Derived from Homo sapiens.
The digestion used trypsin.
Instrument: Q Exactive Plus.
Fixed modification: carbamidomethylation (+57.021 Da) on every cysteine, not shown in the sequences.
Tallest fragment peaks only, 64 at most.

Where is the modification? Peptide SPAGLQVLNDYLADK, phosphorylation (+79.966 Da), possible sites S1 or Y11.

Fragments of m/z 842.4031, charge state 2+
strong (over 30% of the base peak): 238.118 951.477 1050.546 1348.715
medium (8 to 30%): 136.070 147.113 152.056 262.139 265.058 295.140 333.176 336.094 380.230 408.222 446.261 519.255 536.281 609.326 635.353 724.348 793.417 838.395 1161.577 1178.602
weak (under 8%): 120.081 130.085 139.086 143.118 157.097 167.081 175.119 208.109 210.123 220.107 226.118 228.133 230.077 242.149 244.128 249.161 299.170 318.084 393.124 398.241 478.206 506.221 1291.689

The site is S1: S[+79.9663]PAGLQVLNDYLADK. S1 accounts for y8 at 951.477, y9 at 1050.546 and y12 at 1348.715, which Y11 cannot do.

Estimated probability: 99%
Explained peaks:
* 238.118 = b3-H3PO4
* 951.477 = y8
* 1348.715 = y12
* 1050.546 = y9
* 408.222 = b5-H3PO4
* 295.140 = b4-H3PO4
* 609.326 = y5
* 838.395 = y7
* 1161.577 = y10-NH3
* 333.176 = y3
* 1178.602 = y10
* 336.094 = b3
* 536.281 = b6-H3PO4
* 793.417 = parent-H3PO4 2+
* 262.139 = y2
* 265.058 = b2
* 446.261 = y4
* 147.113 = y1
* 635.353 = b7-H3PO4
* 724.348 = y6
* 299.170 = internal GLQ
* 506.221 = internal LNDY
* 167.081 = b2-H3PO4
* 226.118 = internal PAG
* 1291.689 = y11
* 130.085 = y1-NH3
* 398.241 = internal GLQV
* 242.149 = internal LQ
* 318.084 = b3-H2O
* 228.133 = internal QV
* 244.128 = y2-H2O
* 230.077 = internal ND